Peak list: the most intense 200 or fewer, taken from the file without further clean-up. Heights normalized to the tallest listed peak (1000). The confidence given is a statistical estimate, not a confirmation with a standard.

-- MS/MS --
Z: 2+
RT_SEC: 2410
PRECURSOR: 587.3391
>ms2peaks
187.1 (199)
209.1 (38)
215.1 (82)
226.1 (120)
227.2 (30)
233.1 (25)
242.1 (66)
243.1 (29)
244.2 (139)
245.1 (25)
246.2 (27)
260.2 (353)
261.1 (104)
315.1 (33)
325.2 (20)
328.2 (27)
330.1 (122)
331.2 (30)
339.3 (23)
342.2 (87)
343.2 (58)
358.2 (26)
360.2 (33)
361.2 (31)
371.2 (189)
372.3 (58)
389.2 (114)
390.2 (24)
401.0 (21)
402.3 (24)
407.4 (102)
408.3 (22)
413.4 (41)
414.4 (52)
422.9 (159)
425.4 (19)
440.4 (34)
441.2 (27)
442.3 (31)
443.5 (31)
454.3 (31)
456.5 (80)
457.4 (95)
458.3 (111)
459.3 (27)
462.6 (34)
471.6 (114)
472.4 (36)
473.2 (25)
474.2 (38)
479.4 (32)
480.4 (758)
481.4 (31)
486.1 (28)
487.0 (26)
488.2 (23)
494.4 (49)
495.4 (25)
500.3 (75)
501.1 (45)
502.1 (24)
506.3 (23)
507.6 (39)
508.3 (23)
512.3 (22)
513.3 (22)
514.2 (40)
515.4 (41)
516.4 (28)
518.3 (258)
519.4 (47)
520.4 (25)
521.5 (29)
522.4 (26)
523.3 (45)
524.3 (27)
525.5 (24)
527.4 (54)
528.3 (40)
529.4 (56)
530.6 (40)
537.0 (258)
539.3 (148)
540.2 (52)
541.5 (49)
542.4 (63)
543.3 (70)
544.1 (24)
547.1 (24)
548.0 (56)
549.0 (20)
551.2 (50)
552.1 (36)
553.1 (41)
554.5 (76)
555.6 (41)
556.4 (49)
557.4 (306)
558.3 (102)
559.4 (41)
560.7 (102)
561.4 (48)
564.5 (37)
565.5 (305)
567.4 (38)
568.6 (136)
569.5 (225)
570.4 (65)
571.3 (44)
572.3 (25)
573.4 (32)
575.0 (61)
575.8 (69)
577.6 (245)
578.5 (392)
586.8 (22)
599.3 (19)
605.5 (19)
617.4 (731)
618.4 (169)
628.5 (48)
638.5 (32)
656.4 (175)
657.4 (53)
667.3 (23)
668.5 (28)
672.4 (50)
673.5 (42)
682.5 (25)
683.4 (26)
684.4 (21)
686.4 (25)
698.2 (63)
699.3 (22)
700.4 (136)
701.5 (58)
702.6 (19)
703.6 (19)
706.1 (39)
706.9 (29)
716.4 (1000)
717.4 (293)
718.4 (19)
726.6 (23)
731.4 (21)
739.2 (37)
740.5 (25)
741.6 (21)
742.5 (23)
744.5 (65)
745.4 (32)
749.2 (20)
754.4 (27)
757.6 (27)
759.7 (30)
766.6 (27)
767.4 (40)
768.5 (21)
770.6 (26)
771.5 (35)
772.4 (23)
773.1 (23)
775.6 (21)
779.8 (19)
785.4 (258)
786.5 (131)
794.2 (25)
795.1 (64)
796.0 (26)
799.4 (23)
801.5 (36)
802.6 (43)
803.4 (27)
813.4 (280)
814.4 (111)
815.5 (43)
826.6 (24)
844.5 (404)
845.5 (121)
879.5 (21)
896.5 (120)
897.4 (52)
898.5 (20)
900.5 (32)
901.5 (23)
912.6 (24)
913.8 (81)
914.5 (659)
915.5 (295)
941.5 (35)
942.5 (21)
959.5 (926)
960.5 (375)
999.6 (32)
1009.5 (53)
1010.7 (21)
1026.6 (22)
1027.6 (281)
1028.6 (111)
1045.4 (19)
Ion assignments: 716.4 = y6 | 959.5 = y8 | 480.4 = y8^2+ | 617.4 = y5 | 914.5 = b8 | 844.5 = y7 | 578.5 = precursor-H2O^2+ | 960.5 = y8 isotope | 260.2 = y2 | 557.4 = b5 | 915.5 = b8 isotope | 717.4 = y6 isotope | 1027.6 = b9 | 785.4 = b7 | 518.3 = y4 | 537.0 = y9^2+ | 187.1 = a2 | 371.2 = y3-H2O | 656.4 = b6 | 618.4 = y5 isotope | 422.9 = y7^2+ | 539.3 = b5-H2O | 786.5 = b7 isotope | 330.1 = b3 | 845.5 = y7 isotope | 896.5 = b8-H2O | 389.2 = y3 | 1028.6 = b9 isotope | 458.3 = b4 | 558.3 = b5 isotope | 215.1 = b2 | 657.4 = b6 isotope | 519.4 = y4 isotope | 767.4 = b7-H2O | 459.3 = b4 isotope | 390.2 = y3 isotope | 599.3 = y5-H2O
Candidate: TLDKVVEEIK (secure, 99%)
Modified residues: none
Chemical formula: C52H92N12O18
Monoisotopic mass: 1172.6653 Da
Neutral mass: 1172.664 Da

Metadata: Enzyme used for proteolysis: trypsin. MS2 spectra: CID, acquired on LTQ Orbitrap Velos. Fragment tolerance: 0.5 m/z.